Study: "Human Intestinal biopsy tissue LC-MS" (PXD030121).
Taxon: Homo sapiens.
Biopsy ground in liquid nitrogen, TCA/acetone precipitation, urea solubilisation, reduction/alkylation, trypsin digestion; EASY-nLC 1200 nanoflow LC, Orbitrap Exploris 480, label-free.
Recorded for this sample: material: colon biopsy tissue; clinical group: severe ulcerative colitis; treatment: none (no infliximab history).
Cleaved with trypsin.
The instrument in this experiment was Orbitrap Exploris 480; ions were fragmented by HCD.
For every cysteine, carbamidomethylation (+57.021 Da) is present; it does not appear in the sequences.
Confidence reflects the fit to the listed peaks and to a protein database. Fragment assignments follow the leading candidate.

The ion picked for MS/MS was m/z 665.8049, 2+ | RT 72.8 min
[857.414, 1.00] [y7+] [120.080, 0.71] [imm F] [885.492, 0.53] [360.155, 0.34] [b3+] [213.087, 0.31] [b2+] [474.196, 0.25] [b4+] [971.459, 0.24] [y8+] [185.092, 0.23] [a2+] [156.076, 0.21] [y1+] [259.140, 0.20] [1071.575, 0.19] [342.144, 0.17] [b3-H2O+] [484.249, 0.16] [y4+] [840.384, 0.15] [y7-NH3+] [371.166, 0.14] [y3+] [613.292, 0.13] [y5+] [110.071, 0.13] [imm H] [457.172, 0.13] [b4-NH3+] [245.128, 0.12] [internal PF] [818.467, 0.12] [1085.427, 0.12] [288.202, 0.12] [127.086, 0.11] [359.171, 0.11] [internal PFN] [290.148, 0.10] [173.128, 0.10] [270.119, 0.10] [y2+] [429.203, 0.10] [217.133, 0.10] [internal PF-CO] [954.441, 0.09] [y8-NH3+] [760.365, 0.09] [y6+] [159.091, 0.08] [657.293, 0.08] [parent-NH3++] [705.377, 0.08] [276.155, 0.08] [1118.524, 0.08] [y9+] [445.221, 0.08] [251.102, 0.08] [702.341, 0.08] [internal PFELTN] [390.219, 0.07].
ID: DPFNPFELTNH (confidence 99%)
PTMs: none; Mass error: -2.8 ppm; Bond coverage: 9 of 10; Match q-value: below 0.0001; Peptide ends: one end was not made by the enzyme; Order taken from the database: D1-P2